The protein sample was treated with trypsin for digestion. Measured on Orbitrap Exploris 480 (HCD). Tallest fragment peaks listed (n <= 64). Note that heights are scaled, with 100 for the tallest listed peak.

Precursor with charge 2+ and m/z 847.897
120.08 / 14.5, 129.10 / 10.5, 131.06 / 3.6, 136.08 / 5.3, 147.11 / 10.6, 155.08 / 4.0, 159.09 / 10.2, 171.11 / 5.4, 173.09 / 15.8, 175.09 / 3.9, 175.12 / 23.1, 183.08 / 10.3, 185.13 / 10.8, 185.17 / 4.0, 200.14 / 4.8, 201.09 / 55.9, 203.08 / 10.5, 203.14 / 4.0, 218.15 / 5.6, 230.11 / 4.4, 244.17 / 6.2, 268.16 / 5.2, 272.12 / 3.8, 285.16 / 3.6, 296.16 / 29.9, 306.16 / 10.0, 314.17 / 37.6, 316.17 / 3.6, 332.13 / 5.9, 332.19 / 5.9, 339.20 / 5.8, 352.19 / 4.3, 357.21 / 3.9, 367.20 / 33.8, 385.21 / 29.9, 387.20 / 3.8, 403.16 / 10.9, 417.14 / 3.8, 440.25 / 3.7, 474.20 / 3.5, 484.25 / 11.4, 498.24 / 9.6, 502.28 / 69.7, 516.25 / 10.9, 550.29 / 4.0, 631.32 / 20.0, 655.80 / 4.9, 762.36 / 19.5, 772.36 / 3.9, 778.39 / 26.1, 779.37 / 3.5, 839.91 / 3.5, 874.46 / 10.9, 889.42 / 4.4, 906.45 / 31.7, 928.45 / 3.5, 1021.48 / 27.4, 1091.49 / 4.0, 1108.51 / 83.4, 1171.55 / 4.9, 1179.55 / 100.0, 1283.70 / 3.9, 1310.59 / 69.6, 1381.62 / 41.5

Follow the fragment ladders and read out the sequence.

A precursor at m/z 847.897 with charge 2+ means a neutral mass of 1693.779 Da.

y series, C-terminal end first, starting from the mass of water plus a proton (19.018):
y1 175.12: +156.10 = R
y2 306.16: +131.04 = M
y4 502.28: +196.12 = perhaps P + V (order unknown)
y5 631.32: +129.04 = E
y6 778.39: +147.07 = F
y7 906.45: +128.06 = Q
y8 1021.48: +115.03 = D
y9 1108.51: +87.03 = S
y10 1179.55: +71.04 = A
y11 1310.59: +131.04 = M
y12 1381.62: +71.03 = A
From the final y ion to the full peptide (MH+): 313.17 = unidentified residues

Take a proton (1.007) as the start and read the b series from the N-terminus:
b2 201.09: +200.08 = perhaps A + E (order unknown)
b3 314.17: +113.08 = L/I
b4 385.21: +71.04 = A
b5 516.25: +131.04 = M

Reading, N- to C-terminus: <200.08>LAMASDQFE<196.12>MR (unresolved stretches are given as masses). L = Leu or Ile.

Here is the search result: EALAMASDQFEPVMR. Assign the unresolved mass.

200.08: EA, 200.080 by calculation
196.12: PV, 196.121 by calculation
Peptide mass: 1693.780 Da (calculated).

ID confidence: very strong, 99%
Interpreted peaks:
- 120.08: imm. F
- 173.09: a2
- 175.09: AM-CO internal
- 175.12: y1
- 183.08: b2-H2O
- 185.13: AL internal
- 201.09: b2
- 203.08: AM internal
- 296.16: b3-H2O
- 306.16: y2
- 314.17: b3
- 316.17: LAM internal
- 357.21: a4
- 367.20: b4-H2O
- 385.21: b4
- 498.24: b5-H2O
- 502.28: y4
- 516.25: b5
- 631.32: y5
- 655.80: y11++
- 778.39: y6
- 889.42: y7-NH3
- 906.45: y7
- 1021.48: y8
- 1091.49: y9-NH3
- 1108.51: y9
- 1179.55: y10
- 1310.59: y11
- 1381.62: y12